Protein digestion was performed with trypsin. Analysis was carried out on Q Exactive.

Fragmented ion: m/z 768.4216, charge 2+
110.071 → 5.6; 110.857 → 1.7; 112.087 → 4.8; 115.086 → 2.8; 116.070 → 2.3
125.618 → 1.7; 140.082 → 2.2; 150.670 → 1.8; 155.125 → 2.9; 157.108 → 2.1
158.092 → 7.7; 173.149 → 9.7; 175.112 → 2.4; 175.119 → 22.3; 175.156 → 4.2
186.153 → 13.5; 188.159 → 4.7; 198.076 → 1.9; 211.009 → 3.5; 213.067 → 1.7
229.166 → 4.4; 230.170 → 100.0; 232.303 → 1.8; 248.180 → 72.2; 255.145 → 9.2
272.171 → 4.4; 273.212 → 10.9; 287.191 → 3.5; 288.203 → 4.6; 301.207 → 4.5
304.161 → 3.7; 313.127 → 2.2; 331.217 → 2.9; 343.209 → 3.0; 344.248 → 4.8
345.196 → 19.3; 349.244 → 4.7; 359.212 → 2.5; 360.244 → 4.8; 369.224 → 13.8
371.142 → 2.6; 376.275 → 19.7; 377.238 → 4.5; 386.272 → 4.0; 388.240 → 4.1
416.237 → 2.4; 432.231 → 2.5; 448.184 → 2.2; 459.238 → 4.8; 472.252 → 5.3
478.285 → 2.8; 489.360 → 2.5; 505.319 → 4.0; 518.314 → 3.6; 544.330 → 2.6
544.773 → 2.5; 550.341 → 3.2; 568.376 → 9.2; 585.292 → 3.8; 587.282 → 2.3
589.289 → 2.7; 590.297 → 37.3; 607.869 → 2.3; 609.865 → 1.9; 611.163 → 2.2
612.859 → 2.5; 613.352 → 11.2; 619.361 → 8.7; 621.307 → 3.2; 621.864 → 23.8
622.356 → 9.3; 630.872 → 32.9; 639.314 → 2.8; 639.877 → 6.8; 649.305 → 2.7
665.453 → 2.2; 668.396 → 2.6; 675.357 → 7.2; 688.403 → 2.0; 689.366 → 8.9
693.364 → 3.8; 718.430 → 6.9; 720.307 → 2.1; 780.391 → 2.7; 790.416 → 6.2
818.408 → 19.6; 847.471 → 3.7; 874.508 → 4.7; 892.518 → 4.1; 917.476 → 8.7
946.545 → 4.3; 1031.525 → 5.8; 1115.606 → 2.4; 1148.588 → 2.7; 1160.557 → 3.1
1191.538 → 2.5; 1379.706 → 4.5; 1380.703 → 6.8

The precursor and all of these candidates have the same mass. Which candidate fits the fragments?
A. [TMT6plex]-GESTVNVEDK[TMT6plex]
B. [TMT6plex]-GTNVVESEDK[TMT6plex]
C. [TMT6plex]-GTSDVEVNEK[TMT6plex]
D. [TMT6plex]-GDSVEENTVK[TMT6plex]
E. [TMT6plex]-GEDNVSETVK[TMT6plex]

Pick C, [TMT6plex]-GTSDVEVNEK[TMT6plex]. Match counts for b and y ions: 4 for A, 5 for B, 14 for C, 3 for D and 4 for E.

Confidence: near certain
Matched peaks:
230.170 tag ion
590.297 b4
376.275 y1
818.408 b6
689.366 b5
619.361 y3
917.476 b7
718.430 y4
790.416 a6
1031.525 b8
360.244 a2
946.545 y6
388.240 b2
505.319 y2
847.471 y5
287.191 b1
1160.557 b9